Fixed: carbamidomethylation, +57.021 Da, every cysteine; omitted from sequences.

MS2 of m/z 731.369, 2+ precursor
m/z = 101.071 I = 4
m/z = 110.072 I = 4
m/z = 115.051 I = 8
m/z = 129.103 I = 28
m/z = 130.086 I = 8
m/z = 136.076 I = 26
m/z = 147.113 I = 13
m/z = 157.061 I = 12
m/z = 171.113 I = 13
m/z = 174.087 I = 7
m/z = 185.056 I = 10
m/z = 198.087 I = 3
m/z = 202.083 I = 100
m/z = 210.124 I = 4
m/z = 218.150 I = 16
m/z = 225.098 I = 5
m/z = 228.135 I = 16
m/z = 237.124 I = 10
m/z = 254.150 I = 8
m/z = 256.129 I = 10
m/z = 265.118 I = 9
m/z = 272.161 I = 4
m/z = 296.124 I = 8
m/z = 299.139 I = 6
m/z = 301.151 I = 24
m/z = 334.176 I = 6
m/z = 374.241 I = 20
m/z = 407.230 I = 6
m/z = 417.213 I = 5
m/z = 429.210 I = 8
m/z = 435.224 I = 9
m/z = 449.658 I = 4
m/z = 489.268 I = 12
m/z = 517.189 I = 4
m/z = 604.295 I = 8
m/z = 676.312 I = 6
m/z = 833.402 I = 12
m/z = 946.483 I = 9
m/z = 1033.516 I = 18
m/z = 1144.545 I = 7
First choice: SNVQSLTQDDGVAK - very likely, 90%
Modified residues: none | Elemental formula: C59H100N18O25 | Theoretical neutral mass: 1460.7107 Da | Explained intensity: 68% | Cleavages seen: 10 of 13 | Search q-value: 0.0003 | Measured neutral mass: 1460.723 Da | Peptide ends: one end was not made by the enzyme
Peak assignments:
m/z = 101.071 I = 4 assignment = imm. Q
m/z = 110.072 I = 4 assignment = none
m/z = 115.051 I = 8 assignment = none
m/z = 129.103 I = 28 assignment = y1-H2O+
m/z = 130.086 I = 8 assignment = y1-NH3+
m/z = 136.076 I = 26 assignment = none
m/z = 147.113 I = 13 assignment = y1+
m/z = 157.061 I = 12 assignment = none
m/z = 171.113 I = 13 assignment = internal-VA
m/z = 174.087 I = 7 assignment = a2+
m/z = 185.056 I = 10 assignment = b2-NH3+
m/z = 198.087 I = 3 assignment = none
m/z = 202.083 I = 100 assignment = b2+
m/z = 210.124 I = 4 assignment = none
m/z = 218.150 I = 16 assignment = y2+
m/z = 225.098 I = 5 assignment = none
m/z = 228.135 I = 16 assignment = internal-VQ
m/z = 237.124 I = 10 assignment = none
m/z = 254.150 I = 8 assignment = none
m/z = 256.129 I = 10 assignment = none
m/z = 265.118 I = 9 assignment = none
m/z = 272.161 I = 4 assignment = none
m/z = 296.124 I = 8 assignment = none
m/z = 299.139 I = 6 assignment = none
m/z = 301.151 I = 24 assignment = b3+
m/z = 334.176 I = 6 assignment = none
m/z = 374.241 I = 20 assignment = y4+
m/z = 407.230 I = 6 assignment = none
m/z = 417.213 I = 5 assignment = none
m/z = 429.210 I = 8 assignment = b4+
m/z = 435.224 I = 9 assignment = none
m/z = 449.658 I = 4 assignment = none
m/z = 489.268 I = 12 assignment = y5+
m/z = 517.189 I = 4 assignment = none
m/z = 604.295 I = 8 assignment = y6+
m/z = 676.312 I = 6 assignment = none
m/z = 833.402 I = 12 assignment = y8+
m/z = 946.483 I = 9 assignment = y9+
m/z = 1033.516 I = 18 assignment = y10+
m/z = 1144.545 I = 7 assignment = y11-NH3+

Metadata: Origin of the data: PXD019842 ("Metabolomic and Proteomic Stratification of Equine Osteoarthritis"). Material from Equus caballus was analysed. Sample details: material: synovial fluid; extract: ProteoMiner depleted. Digestion enzyme: trypsin. MS used: Q Exactive.